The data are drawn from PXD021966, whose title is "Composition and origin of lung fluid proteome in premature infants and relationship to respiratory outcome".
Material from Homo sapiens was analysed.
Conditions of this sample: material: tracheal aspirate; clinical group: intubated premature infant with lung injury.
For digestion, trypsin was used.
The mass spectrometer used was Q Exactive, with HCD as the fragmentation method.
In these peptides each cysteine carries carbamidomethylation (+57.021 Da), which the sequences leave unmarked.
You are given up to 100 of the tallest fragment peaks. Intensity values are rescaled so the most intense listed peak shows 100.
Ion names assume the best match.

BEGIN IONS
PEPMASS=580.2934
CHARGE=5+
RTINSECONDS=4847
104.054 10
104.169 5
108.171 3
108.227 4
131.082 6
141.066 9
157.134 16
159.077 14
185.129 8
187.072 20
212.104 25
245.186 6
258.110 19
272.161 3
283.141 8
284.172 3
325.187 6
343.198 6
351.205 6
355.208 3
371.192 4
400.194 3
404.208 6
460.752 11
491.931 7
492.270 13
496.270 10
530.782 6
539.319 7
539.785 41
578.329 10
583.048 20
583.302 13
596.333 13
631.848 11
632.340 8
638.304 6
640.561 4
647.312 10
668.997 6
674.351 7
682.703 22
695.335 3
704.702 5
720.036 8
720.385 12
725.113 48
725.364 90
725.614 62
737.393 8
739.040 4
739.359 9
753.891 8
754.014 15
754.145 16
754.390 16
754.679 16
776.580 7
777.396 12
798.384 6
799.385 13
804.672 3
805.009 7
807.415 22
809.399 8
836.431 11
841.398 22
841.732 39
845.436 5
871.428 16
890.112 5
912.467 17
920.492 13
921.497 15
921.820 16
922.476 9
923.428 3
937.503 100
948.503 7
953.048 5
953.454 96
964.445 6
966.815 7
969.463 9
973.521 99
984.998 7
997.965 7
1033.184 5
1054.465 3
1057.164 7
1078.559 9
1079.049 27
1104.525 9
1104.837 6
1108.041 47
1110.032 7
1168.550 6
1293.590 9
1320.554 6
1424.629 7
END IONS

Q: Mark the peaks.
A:
  104.05 imm. M
  159.08 a2
  187.07 b2
  258.11 b3
  272.16 ALS internal
  283.14 PNA internal
  284.17 y2
  343.20 a4
  355.21 y3
  371.19 b4
  404.21 y7++
  460.75 y8++
  491.93 y14+++
  492.27 y4
  496.27 y9++
  530.78 y10-H2O++
  539.79 y10++
  596.33 y11++
  631.85 y12++
  638.30 b13-H2O++
  647.31 b13++
  720.39 y6
  725.11 precursor++++
  725.36 precursor++++ isotope
  725.61 precursor++++ 2nd isotope
  737.39 y14++
  739.36 b8-NH3
  807.42 y7
  809.40 y23+++
  920.49 y8
  973.52 y9-H2O
  1078.56 y10
  1293.59 b13
  1424.63 b14

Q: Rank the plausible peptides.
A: ADALTNAVAHVDDMPNALSALSDLHAHK (99%)

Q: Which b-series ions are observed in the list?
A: b2, b3, b4, b13 and b14.